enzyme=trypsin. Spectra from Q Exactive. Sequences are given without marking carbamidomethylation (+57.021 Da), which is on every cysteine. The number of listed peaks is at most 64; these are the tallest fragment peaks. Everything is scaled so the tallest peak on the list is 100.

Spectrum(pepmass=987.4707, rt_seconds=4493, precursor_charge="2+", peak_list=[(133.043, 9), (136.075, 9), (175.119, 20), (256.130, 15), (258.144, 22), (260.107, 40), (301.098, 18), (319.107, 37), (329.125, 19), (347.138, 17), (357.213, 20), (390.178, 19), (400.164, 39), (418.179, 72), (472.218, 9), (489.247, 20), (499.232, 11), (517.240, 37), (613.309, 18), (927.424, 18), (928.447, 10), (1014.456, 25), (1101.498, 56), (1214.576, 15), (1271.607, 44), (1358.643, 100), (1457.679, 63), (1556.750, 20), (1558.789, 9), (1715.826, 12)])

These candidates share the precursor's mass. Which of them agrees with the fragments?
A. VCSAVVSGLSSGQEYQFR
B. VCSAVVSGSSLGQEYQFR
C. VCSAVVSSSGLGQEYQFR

Answer: A
Matched b and y ions per candidate: 14 for A, 12 for B and 11 for C.

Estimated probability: 99%
Assigned peaks:
ion	m/z
immonium C(cam)	133.04
immonium Y	136.08
y1+	175.12
internal SAV	258.14
b2+	260.11
internal CSA-H2O	301.10
internal CSA	319.11
b3-H2O+	329.13
b3+	347.14
internal SAVV	357.21
a4+	390.18
b4-H2O+	400.16
b4+	418.18
a5+	489.25
b5-H2O+	499.23
b5+	517.24
y4+	613.31
y7+	927.42
y8+	1014.46
y9+	1101.50
y10+	1214.58
y11+	1271.61
y12+	1358.64
y13+	1457.68
y14+	1556.75